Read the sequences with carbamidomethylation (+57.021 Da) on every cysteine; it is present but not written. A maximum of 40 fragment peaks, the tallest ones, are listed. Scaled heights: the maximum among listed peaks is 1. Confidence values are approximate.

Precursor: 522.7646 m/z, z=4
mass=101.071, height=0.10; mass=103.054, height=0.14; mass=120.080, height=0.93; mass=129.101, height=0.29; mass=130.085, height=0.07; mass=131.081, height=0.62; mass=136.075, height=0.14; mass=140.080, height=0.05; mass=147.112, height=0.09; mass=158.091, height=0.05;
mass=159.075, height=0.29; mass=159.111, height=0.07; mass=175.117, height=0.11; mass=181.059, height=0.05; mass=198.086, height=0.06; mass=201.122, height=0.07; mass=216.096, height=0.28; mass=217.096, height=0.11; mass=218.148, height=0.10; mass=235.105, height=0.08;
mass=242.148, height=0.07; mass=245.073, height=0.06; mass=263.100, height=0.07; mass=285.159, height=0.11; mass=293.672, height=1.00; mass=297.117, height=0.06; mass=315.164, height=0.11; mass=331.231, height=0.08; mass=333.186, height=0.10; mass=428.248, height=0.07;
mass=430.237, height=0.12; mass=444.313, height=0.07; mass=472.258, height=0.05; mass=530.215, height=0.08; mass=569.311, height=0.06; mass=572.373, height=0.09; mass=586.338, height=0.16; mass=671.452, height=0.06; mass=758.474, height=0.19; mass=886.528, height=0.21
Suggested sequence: FDENAAVILKNDGDPRGTR (confidence 60%)
Fragment annotation: 293.672: y5²⁺; 120.080: F immonium; 586.338: y5; 285.159: y5-NH3²⁺; 175.117: y1; 333.186: y3; 235.105: a2; 263.100: b2; 242.148: internal AAV; 245.073: internal DE; 569.311: y5-NH3; 158.091: y1-NH3; 472.258: y4-NH3
Looks chimeric with: SAGASVQLLAK [z=2] - 147.112: y1; 159.075: b2; 216.096: b3; 218.148: y2; 331.231: y3; 444.313: y4; 572.373: y5; 758.474: y7; 886.528: y9

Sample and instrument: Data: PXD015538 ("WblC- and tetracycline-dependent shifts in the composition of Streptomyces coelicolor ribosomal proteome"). Sample: Streptomyces coelicolor A3(2). The sample: strain: A3(2); material: 70S ribosome fraction; genotype: wblC deletion mutant; treatment: tetracycline; dose: 0.25 µg/ml; time: 2 h. The sample was digested using trypsin. These are HCD spectra acquired on Q Exactive.